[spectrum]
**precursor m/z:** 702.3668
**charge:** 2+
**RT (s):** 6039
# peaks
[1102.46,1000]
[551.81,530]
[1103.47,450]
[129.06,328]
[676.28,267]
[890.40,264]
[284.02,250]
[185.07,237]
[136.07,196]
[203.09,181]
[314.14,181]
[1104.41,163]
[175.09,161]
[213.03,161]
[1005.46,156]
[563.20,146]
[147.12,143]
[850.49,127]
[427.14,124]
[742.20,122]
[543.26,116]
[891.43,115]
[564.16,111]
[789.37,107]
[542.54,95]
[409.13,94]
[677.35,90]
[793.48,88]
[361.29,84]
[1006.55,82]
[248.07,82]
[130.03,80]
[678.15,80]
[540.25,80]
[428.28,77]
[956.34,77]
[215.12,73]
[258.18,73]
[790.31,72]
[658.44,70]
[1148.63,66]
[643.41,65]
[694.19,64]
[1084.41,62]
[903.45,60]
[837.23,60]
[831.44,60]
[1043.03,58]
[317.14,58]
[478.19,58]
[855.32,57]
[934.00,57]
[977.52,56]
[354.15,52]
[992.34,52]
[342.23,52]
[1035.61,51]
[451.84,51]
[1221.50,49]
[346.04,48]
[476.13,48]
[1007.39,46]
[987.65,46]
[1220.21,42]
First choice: DSVPDTLLSDLTK (confidence 99%)
Mods: none; Formula: C60H102N14O24; Error: -0.1 ppm; Backbone bonds with an ion: 11 of 12; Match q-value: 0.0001; Protein match: Macrophage migration inhibitory factor (mif, Q76BK2); Organism: Xenopus laevis; Precursor neutral mass: 1402.719 Da
Fragment matches: 1102.46 = y10, 551.81 = y10²⁺, 1103.47 = y10 isotope, 129.06 = y1-H2O, 676.28 = y6, 890.40 = y8, 284.02 = b3-H2O, 185.07 = b2-H2O, 203.09 = b2, 175.09 = a2, 1005.46 = y9, 563.20 = y5, 147.12 = y1, 891.43 = y8 isotope, 789.37 = y7, 677.35 = y6 isotope, 361.29 = y3, 1006.55 = y9 isotope, 248.07 = y2, 658.44 = y6-H2O, 1084.41 = y10-H2O, 476.13 = y4

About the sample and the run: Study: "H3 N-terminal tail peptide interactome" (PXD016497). Species: Xenopus laevis. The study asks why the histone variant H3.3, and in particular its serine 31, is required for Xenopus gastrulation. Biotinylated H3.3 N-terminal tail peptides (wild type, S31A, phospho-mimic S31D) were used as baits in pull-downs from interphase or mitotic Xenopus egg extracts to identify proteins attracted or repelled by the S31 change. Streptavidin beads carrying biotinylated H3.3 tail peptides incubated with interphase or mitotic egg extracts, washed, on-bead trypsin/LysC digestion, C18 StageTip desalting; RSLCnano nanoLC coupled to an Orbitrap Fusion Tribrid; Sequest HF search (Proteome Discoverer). Conditions of this sample: material: egg extract; extract: biotinylated H3.3 N-terminal tail peptide pull-down, streptavidin beads. The peptides come from proteins digested with trypsin. Ions fragmented via HCD. Expect fragment mass errors of up to 0.5 m/z.